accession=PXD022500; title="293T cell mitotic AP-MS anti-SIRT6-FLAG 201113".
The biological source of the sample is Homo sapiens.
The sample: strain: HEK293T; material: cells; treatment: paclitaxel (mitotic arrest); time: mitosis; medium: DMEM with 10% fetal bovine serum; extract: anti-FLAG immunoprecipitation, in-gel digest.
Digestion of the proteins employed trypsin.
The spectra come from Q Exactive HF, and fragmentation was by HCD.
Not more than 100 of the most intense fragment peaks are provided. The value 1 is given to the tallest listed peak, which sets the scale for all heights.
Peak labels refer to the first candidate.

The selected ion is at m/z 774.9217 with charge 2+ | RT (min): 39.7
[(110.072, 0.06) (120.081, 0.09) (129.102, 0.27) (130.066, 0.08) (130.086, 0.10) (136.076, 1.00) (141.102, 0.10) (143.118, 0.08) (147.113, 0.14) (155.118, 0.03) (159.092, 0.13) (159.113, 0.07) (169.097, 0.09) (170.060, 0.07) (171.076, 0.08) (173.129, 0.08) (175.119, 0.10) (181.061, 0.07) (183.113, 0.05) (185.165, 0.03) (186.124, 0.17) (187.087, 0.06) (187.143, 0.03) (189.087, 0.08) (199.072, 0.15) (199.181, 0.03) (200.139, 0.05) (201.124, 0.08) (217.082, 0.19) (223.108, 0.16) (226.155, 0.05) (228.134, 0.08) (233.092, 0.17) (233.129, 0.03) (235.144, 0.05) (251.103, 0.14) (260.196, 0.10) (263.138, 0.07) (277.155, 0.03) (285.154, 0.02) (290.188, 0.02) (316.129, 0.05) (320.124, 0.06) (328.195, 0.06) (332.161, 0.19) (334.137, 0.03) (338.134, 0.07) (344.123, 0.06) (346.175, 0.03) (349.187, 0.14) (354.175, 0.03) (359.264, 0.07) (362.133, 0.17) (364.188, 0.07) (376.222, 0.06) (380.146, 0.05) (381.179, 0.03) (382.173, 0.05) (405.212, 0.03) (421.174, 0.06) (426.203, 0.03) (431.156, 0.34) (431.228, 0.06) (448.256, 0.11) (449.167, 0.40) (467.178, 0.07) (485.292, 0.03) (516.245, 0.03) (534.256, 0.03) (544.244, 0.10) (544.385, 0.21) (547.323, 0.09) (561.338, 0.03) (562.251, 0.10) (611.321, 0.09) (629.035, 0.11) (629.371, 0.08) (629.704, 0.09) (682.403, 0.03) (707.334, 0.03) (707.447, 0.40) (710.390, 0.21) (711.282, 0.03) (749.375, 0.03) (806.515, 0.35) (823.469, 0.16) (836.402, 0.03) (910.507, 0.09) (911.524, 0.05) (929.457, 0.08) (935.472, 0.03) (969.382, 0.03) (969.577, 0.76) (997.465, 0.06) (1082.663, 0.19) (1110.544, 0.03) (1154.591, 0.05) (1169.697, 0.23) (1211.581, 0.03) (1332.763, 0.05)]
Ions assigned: y1 (147.113) | y2 (260.196) | y3 (359.264) | y4 (544.385) | y5 (707.447) | y6 (806.515) | y7 (969.577) | y7^2+ (485.292) | y8 (1082.663) | y9 (1169.697) | y10 (1332.763) | b2 (217.082) | b3 (380.146) | b4 (467.178) | y1-H2O (129.102) | y1-NH3 (130.086) | b2-H2O (199.072) | b3-H2O (362.133) | b4-H2O (449.167) | b5-H2O (562.251) | a2 (189.087) | internal SI-CO (173.129) | internal SI-H2O (183.113) | internal SI (201.124) | internal SY-CO (223.108) | internal SY-H2O (233.092) | internal YV-CO (235.144) | internal SY (251.103) | internal YV (263.138) | internal IY (277.155) | internal SYS-H2O (320.124) | internal SYS (338.134) | internal YSI-H2O (346.175) | internal YK(cam) (349.187) | internal YSI (364.188) | internal IYV (376.222) | internal YVY (426.203) | internal VYK(cam) (448.256) | internal VYK(cam)V (547.323) | internal YK(cam)VL (561.338) | internal YVYK(cam) (611.321) | imm. Y (136.076)
Interpretation: ESYSIYVYK(cam)VLK, very likely
Molecular formula: C74H113N15O21 | Share of listed intensity explained: 63% | Observed mass: 1547.829 Da